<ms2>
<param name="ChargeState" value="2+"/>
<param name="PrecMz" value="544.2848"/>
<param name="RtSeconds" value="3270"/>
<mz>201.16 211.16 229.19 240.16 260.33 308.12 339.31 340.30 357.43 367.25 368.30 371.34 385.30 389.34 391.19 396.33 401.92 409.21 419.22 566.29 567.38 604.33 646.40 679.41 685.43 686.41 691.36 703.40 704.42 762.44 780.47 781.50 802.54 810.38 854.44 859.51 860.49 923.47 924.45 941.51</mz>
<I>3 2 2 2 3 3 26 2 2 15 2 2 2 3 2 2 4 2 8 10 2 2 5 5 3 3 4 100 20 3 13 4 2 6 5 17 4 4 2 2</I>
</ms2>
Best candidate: EVGVGEQEIK, 99%
Modifications: none
Elemental formula: C46H78N12O18
Monoisotopic mass: 1086.5557 Da
Explained intensity: 66%
Assignments: y2 = 260.33, y3 = 389.34, y5 = 646.40, y6 = 703.40, y7^2 = 401.92, y8 = 859.51, b2 = 229.19, b4 = 385.30, y6-18 = 685.43, y6-17 = 686.41, b2-18 = 211.16, b4-18 = 367.25, b8-18 = 810.38, b9-18 = 923.47, a2 = 201.16, b4-18 13C = 368.30, y6 13C = 704.42, y8 13C = 860.49

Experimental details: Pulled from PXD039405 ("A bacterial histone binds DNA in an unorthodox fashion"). Experimental condition: organism: Bdellovibrio bacteriovorus; material: cells; extract: sucrose gradient top fraction (soluble cytosolic proteins); method: LTQ Orbitrap Velos, CID, 120 min stepped gradient. Protease for the digest: trypsin. Frag. method: CID. Fragment m/z values are accurate only to about 0.5.